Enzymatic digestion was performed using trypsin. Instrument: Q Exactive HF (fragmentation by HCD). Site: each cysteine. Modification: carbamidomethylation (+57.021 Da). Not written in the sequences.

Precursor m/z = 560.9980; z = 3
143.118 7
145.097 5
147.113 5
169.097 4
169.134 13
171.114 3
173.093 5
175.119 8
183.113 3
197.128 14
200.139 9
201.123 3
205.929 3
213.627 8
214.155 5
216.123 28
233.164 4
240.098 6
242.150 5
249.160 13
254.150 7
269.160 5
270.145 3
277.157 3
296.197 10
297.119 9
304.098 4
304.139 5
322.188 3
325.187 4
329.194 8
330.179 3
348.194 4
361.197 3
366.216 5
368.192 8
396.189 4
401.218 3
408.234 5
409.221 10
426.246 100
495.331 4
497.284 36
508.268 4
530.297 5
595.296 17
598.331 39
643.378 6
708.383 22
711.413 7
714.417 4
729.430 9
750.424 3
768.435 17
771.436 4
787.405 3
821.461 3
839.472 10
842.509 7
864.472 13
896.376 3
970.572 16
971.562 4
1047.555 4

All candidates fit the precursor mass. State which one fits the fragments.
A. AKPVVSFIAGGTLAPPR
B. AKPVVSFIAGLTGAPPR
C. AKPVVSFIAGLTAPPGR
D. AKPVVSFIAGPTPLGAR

The peptide is AKPVVSFIAGLTAPPGR (C).

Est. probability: 0.99
Assignments:
int GL-CO	143.118
int TA-CO	145.097
int AP	169.097
int PV-CO	169.134
int GL	171.114
int TA	173.093
y1	175.119
b2-NH3	183.113
int PV	197.128
b2	200.139
y4^2	213.627
int IAG	242.150
int TAP	270.145
int PVV	296.197
y3	329.194
int SFI-H2O	330.179
int SFI	348.194
y4-H2O	408.234
y4-NH3	409.221
y4	426.246
b5	495.331
y5	497.284
int PVVSF	530.297
y6	598.331
int PVVSFI	643.378
y7	711.413
b7	729.430
y8-H2O	750.424
y8	768.435
y9-H2O	821.461
y9	839.472
b8	842.509
b10	970.572
Probably co-isolated: EQGVLSFWR (2+, m/z 561.29): y2 361.197, y3 508.268, y4 595.296, y5 708.383, y7 864.472